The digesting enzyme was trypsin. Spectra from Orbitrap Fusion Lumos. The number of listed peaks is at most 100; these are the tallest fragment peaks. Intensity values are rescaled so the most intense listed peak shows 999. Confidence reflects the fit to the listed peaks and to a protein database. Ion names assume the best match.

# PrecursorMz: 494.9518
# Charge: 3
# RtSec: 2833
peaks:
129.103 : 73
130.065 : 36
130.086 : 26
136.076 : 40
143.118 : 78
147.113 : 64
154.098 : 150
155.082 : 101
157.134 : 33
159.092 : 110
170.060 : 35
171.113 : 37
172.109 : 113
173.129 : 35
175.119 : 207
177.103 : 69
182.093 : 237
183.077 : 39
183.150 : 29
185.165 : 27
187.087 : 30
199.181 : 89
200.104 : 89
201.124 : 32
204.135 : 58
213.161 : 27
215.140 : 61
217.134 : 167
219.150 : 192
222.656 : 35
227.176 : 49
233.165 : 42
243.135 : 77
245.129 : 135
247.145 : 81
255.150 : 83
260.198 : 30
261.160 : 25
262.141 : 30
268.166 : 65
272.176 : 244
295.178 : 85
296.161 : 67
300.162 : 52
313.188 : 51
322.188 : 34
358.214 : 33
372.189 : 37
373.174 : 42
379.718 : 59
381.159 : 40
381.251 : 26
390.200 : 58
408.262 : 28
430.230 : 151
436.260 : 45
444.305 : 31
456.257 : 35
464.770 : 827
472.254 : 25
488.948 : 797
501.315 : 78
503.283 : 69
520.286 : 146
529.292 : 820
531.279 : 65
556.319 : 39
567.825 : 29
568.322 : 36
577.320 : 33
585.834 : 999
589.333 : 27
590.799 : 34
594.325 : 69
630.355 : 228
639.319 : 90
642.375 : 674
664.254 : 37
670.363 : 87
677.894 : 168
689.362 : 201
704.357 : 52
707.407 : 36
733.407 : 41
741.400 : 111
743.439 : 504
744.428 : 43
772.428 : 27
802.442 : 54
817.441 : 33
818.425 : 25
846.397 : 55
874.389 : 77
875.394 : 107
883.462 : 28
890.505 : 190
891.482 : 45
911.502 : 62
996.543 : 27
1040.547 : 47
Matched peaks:
- y10(2+), 585.834
- y8(2+), 464.770
- y9(2+), 529.292
- p-H2O(3+), 488.948
- y11(2+), 642.375
- b2-H2O, 182.093
- y1, 175.119
- y12(2+), 677.894
- y9-H2O(2+), 520.286
- a2, 172.109
- y6-NH3, 741.400
- internal-IL-CO, 199.181
- b2, 200.104
- y5-NH3, 670.363
- b3-H2O, 295.178
- internal-GL-CO, 143.118
- internal-LE, 243.135
- b6-H2O, 594.325
- b3-NH3, 296.161
- y8-NH3, 911.502
- internal-LE-CO, 215.140
- y6(2+), 379.718
- b3, 313.188
- internal-IL, 227.176
- y9-NH3, 1040.547
- y7(2+), 436.260
- y4-NH3, 556.319
- b2-NH3, 183.077
- internal-GL, 171.113
- b7-H2O, 707.407
- y8-NH3(2+), 456.257
- y3(2+), 222.656
- y10-NH3(2+), 577.320
- y3, 444.305
- b4-H2O, 408.262
Proposed peptide: QAILEGLANELRR (prob. 0.99)
Mods: none | Calculated monoisotopic mass: 1481.8314 Da | Precursor mass error: +1.4 ppm | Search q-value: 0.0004 | Measured neutral mass: 1481.834 Da | Order not shown by the fragments: A8-E10, L11-R12